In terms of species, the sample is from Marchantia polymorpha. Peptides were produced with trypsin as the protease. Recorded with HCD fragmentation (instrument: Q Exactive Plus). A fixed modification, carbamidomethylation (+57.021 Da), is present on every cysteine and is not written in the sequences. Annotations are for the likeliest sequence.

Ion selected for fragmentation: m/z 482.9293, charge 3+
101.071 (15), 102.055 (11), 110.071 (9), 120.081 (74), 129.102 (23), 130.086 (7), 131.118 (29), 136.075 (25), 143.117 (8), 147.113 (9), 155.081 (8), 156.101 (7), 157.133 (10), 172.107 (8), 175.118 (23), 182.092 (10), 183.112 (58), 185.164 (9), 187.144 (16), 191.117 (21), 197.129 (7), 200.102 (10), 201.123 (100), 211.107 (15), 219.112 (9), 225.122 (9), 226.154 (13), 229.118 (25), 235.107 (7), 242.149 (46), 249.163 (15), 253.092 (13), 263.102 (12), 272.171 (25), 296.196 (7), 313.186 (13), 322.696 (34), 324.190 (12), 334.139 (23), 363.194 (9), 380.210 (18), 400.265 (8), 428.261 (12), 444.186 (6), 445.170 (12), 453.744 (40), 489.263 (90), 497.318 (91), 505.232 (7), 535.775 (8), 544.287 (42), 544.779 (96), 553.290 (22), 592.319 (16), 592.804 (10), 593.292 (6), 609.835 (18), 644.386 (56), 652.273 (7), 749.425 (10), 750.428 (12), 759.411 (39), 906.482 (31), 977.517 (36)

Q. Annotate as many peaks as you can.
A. imm Q 101.071, a1 102.055, imm F 120.081, int. QA-CO 172.107, y1 175.118, int. AF-CO 191.117, int. QA 200.102, a2 201.123, b2-H2O 211.107, int. AF 219.112, int. PK 226.154, b2 229.118, int. FD-CO 235.107, int. LQ 242.149, y4++ 249.163, int. FD 263.102, y2 272.171, int. LQA 313.186, y5++ 322.696, b3-H2O 324.190, int. AFD 334.139, y6++ 380.210, y3 400.265, y7++ 453.744, y8++ 489.263, y4 497.318, y9-H2O++ 544.287, y9-NH3++ 544.779, y9++ 553.290, y10++ 609.835, y5 644.386, y6 759.411, y7 906.482, y8 977.517

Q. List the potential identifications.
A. EVLQAFDFPKPR, probability 0.99

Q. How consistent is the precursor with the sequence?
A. Theoretical m/z = 482.9295, thus error = -0.4 ppm.

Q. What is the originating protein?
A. Lipoxygenase domain-containing protein (AXG93_312s1140, A0A176W6R5), residues 331 to 342.